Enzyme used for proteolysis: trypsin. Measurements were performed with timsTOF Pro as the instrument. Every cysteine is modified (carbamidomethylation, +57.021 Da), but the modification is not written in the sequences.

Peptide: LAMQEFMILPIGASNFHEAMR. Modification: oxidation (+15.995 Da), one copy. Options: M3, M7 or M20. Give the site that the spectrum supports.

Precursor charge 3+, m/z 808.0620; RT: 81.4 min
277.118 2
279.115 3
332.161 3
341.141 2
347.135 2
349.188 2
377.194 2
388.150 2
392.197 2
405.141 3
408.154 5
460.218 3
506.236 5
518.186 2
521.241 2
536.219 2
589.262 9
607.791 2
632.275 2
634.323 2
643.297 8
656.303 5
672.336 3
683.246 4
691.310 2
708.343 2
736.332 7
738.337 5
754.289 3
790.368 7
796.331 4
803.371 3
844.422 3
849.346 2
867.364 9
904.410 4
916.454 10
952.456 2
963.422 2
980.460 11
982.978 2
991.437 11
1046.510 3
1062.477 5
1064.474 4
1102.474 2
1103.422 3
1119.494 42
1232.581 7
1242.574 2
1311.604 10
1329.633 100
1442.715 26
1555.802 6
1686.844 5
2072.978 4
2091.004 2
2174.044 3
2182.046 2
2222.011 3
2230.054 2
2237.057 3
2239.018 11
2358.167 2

The modification lies on M3, hence LAM(+15.99)QEFMILPIGASNFHEAMR. Ion evidence (b5 at 589.262, b6 at 736.332 and y15 at 1686.844) fits M3, not M7. The fragment evidence, y10 at 1119.494, y12 at 1329.633 and y13 at 1442.715, agrees with M3 but not with M20.

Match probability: 99%
Fragment assignments: internal-EF (277.118) | internal-FM (279.115) | b3 (332.161) | internal-AM(+15.99)Q (347.135) | y3 (377.194) | internal-FMI (392.197) | internal-M(+15.99)QE (405.141) | b4 (460.218) | y4 (506.236) | internal-EFMI (521.241) | internal-QEFM (536.219) | b5 (589.262) | y11-H2O++ (607.791) | y5 (643.297) | b6-CH4SO (672.336) | b6 (736.332) | y6 (790.368) | b7-CH4SO (803.371) | b7 (867.364) | y7 (904.410) | b8-CH4SO (916.454) | a8 (952.456) | b8-NH3 (963.422) | b8 (980.460) | y8 (991.437) | y9 (1062.477) | y10-NH3 (1102.474) | y10 (1119.494) | y11 (1232.581) | y12-H2O (1311.604) | y12 (1329.633) | y13 (1442.715) | y14 (1555.802) | y15 (1686.844) | y18-H2O (2072.978) | y18 (2091.004) | y19-CH4SO (2174.044) | b20-H2O (2230.054)